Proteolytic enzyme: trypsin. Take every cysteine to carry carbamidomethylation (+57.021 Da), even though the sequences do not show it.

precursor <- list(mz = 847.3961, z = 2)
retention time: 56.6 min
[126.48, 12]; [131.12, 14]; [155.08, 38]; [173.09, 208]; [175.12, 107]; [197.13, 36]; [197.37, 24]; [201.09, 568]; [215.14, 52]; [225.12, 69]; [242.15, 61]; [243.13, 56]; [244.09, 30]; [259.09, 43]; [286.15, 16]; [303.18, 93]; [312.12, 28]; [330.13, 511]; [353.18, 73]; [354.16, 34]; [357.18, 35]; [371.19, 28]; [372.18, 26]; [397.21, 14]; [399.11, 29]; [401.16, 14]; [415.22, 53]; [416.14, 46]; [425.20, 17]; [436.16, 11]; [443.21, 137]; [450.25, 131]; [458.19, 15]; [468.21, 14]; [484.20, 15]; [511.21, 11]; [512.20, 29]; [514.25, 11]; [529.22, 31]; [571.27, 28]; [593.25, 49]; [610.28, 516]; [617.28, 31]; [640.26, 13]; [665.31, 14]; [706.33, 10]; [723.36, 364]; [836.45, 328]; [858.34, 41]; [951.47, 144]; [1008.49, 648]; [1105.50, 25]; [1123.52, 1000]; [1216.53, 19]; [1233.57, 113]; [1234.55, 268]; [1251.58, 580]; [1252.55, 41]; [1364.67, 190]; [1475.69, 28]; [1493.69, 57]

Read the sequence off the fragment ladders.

Neutral precursor mass: 1692.778 Da, from m/z 847.3961 at charge 2+.

y fragments, read from the C-terminus, starting with one water and one proton (19.018):
y1 175.12: +156.10 = R
y2 303.18: +128.06 = Q
y3 450.25: +147.07 = F
y4 610.28: +160.03 = C(+57.02)
y5 723.36: +113.08 = L/I
y6 836.45: +113.09 = L/I
y7 951.47: +115.02 = D
y8 1008.49: +57.02 = G
y9 1123.52: +115.03 = D
y10 1251.58: +128.06 = Q
y11 1364.67: +113.09 = L/I
From the last y ion up to MH+: 329.11 = a stretch of undetermined residues

b series, reading in from the N-terminus, initial value a proton (1.007):
b2 201.09: +200.08 = possibly A + E (order not shown)
b3 330.13: +129.04 = E
b4 443.21: +113.08 = L/I
b5 571.27: +128.06 = Q

So far the sequence reads <200.08>ELQDGDLLCFQR, with masses in place of the unread parts. I and L are not distinguished.

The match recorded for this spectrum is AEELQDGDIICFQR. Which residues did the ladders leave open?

200.08: AE, 200.080 by calculation
Its calculated mass is 1692.778 Da, and the precursor gives 1692.778.

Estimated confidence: firm, 99%
Ions assigned: [(175.12, "y1 +R"), (303.18, "y2 +Q"), (450.25, "y3 +F"), (610.28, "y4 +C"), (723.36, "y5 +I"), (836.45, "y6 +I"), (951.47, "y7 +D"), (1008.49, "y8 +G"), (1123.52, "y9 +D"), (1251.58, "y10 +Q"), (1364.67, "y11 +L"), (201.09, "b2 +AE"), (330.13, "b3 +E"), (443.21, "b4 +L"), (571.27, "b5 +Q"), (286.15, "y2-NH3"), (593.25, "y4-NH3"), (706.33, "y5-NH3"), (1105.50, "y9-H2O"), (1233.57, "y10-H2O"), (1234.55, "y10-NH3"), (617.28, "y10-H2O++"), (1475.69, "y12-H2O"), (312.12, "b3-H2O"), (425.20, "b4-H2O"), (173.09, "a2"), (415.22, "a4"), (215.14, "internal EL-CO"), (225.12, "internal EL-H2O"), (242.15, "internal LQ"), (243.13, "internal EL"), (244.09, "internal QD"), (259.09, "internal EE"), (353.18, "internal ELQ-H2O"), (354.16, "internal EEL-H2O"), (357.18, "internal LQD"), (371.19, "internal ELQ"), (372.18, "internal EEL"), (401.16, "internal DGDI"), (416.14, "internal QDGD"), (436.16, "internal CFQ")]